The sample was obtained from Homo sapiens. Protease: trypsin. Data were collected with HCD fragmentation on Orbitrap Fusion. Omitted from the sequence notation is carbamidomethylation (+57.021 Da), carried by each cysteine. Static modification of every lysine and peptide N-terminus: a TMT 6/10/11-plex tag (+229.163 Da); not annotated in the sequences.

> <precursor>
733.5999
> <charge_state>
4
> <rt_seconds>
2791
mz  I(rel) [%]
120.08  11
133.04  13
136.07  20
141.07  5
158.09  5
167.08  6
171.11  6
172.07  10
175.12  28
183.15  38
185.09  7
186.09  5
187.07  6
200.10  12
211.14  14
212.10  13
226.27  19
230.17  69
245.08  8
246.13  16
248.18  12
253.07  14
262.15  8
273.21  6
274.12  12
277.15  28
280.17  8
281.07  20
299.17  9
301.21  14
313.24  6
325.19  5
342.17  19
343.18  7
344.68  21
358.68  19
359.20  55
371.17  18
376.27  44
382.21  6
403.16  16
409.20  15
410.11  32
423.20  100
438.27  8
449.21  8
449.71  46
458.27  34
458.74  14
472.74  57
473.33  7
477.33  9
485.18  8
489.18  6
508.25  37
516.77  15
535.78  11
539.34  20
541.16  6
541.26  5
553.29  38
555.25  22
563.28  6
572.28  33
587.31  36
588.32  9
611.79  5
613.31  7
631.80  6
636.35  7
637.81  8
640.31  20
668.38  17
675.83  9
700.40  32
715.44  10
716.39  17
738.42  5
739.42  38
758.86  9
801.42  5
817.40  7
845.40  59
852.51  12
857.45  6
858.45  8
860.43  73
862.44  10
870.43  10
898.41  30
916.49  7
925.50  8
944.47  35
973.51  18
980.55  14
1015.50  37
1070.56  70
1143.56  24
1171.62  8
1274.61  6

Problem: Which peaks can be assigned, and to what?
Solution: {"175.12": "y1 +R", "262.15": "y2 +S", "359.20": "y3 +P", "458.27": "y4 +V", "587.31": "y5 +E", "700.40": "y6 +L", "860.43": "y7 +C", "973.51": "y8 +I", "1070.56": "y9 +P", "535.78": "y9²⁺", "1171.62": "y10 +T", "301.21": "b1 +A", "438.27": "b2 +H", "553.29": "b3 +D", "277.15": "b3²⁺", "358.68": "b4²⁺ +Y", "845.40": "b5 +E", "423.20": "b5²⁺", "944.47": "b6 +V", "472.74": "b6²⁺", "1015.50": "b7 +A", "508.25": "b7²⁺", "1143.56": "b8 +Q", "572.28": "b8²⁺", "637.81": "b9²⁺ +M", "758.86": "b12²⁺ +GNA", "158.09": "y1-NH3", "342.17": "y3-NH3", "563.28": "b8-H2O²⁺", "273.21": "a1", "817.40": "a5", "167.08": "int. PS-H2O", "171.11": "int. VA", "172.07": "int. GN", "183.15": "int. PI-CO", "185.09": "int. PS", "186.09": "int. NA", "187.07": "int. AD", "200.10": "int. AQ", "211.14": "int. PI", "245.08": "int. DE", "246.13": "int. IC-CO", "274.12": "int. IC", "299.17": "int. VAQ", "371.17": "int. PIC", "403.16": "int. CLE", "133.04": "immonium C(cam)", "136.07": "immonium Y", "230.17": "cleaved tag"}

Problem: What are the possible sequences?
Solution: AHDYEVAQMGNADETPICLEVPSR, 0.99

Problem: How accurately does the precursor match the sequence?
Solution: The calculated m/z is 733.6008, so the error is -1.2 ppm.

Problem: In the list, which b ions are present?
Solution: b1, b2, b3, b4, b5, b6, b7, b8, b9 and b12.

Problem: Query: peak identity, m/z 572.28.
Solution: The peak at m/z 572.28 belongs to b8²⁺, i.e. the first 8 residues (AHDYEVAQ), charge 2+.

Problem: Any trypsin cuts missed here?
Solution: None were missed.